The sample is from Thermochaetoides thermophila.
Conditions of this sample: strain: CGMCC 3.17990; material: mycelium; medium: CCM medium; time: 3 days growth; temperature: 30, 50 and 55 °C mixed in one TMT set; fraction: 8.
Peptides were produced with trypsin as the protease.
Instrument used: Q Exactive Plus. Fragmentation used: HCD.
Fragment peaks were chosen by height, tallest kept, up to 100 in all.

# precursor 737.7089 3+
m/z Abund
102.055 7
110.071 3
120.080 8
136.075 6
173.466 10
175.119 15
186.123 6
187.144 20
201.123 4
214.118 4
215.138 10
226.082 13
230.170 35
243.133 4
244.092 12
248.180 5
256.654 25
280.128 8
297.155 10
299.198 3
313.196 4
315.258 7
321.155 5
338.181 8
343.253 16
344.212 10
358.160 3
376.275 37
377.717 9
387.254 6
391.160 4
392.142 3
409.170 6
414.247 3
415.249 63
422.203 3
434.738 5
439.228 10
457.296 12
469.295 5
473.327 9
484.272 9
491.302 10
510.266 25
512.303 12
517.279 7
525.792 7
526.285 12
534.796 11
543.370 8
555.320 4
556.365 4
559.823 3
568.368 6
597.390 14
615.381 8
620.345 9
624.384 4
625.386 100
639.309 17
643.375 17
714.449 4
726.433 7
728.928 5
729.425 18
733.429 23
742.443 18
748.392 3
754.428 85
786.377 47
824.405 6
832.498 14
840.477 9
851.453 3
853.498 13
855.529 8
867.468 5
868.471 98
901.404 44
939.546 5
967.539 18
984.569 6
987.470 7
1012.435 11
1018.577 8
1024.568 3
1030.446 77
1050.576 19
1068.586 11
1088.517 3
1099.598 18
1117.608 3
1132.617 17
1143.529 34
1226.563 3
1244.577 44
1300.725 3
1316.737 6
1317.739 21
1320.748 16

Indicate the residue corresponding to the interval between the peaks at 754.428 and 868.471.
The gap amounts to 114.043; the matching residue is asparagine (N) at residue mass 114.043.

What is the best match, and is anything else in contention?
(tmt)-NAPIENVTIEDFEATYR
Assignment confidence: 99%

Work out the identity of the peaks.
175.119,y1
338.181,y2
439.228,y3
510.266,y4
639.309,y5
786.377,y6
901.404,y7
1030.446,y8
1143.529,y9
1244.577,y10
344.212,b1
415.249,b2
512.303,b3
625.386,b4
754.428,b5
868.471,b6
967.539,b7
1068.586,b8
321.155,y2-NH3
422.203,y3-NH3
1012.435,y8-H2O
1226.563,y10-H2O
1050.576,b8-H2O
387.254,a2
597.390,a4
726.433,a5
840.477,a6
939.546,a7
186.123,int(NV-CO)
187.144,int(TI-CO)
201.123,int(VT)
214.118,int(NV)
215.138,int(TI)
226.082,int(EN-H2O)
243.133,int(IE)
244.092,int(EN)
358.160,int(IED)
392.142,int(EDF)
102.055,E immonium
120.080,F immonium
136.075,Y immonium
230.170,whole tag
Likely co-fragmented peptide: (tmt)-LNWVLEDK(tmt), charge 2, m/z 737.94; its peaks: y1 376.275, b2 457.296, y2 491.302, y3 620.345, b3 643.375, y4 733.429, b4 742.443, y5 832.498, b5 855.529, b6 984.569, y6 1018.577, b7 1099.598, y7 1132.617